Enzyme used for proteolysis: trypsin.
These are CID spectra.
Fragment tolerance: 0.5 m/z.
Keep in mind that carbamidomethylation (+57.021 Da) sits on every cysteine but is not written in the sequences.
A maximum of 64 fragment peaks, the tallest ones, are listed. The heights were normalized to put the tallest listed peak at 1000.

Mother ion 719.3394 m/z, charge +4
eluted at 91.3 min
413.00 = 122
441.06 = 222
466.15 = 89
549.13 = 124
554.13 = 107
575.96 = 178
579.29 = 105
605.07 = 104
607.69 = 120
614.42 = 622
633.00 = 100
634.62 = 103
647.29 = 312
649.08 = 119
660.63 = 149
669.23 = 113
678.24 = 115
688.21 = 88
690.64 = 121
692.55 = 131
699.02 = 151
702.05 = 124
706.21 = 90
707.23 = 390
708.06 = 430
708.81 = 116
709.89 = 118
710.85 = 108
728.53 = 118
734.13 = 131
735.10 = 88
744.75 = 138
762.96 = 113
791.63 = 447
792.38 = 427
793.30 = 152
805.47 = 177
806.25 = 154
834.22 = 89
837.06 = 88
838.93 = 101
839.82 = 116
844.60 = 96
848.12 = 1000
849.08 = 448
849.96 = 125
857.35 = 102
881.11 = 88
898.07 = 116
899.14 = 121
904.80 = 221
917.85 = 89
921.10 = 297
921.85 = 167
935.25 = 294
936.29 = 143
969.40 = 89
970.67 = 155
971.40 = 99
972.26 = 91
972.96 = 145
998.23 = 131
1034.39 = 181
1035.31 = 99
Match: IMKPQDFEYIWQNFVEQEEGESK, fairly confident
Chemical formula: C130H188N30O42S; Calculated monoisotopic mass: 2873.3218 Da; Precursor mass error: +2.3 ppm; Share of listed intensity explained: 15%; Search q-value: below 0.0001; Precursor neutral mass: 2873.328 Da; Stretches of unproven order: I1-I10, W11-F14, E16-Q17, E19-K23
What each peak is: 549.13 y5 | 678.24 y6 | 805.47 y13++ | 921.10 b14++ or y22+++ | 935.25 y8 | 936.29 y8 isotope | 970.67 b15++ | 971.40 b8-H2O | 1034.39 y9 | 1035.31 y9 isotope